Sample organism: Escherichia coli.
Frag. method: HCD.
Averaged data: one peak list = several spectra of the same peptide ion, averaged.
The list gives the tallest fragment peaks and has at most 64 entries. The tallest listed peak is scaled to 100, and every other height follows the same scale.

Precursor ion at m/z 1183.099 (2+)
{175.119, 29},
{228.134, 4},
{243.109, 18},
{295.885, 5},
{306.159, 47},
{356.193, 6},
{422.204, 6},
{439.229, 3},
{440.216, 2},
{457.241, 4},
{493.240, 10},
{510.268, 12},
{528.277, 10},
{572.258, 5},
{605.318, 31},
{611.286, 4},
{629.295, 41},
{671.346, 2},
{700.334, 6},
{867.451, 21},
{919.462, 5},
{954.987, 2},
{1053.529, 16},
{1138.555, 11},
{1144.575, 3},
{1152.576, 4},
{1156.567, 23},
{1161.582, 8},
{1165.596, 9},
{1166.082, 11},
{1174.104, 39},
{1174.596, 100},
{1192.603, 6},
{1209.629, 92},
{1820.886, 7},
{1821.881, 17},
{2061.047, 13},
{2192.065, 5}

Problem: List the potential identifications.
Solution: QNLTAPATMIDWRPVVHEMR
Est. probability: 0.99

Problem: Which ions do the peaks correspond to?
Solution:
175.119,y1
228.134,NL internal
243.109,b2
306.159,y2
356.193,b3
439.229,b4-H2O
440.216,b4-NH3
457.241,b4
510.268,b5-H2O
528.277,b5
572.258,y4
629.295,PATMID internal
867.451,y7
919.462,y15(2+)
954.987,y16(2+)
1053.529,y18-NH3(2+)
1138.555,b11-H2O
1156.567,b11
1192.603,y9-NH3
1209.629,y9
1820.886,y15-NH3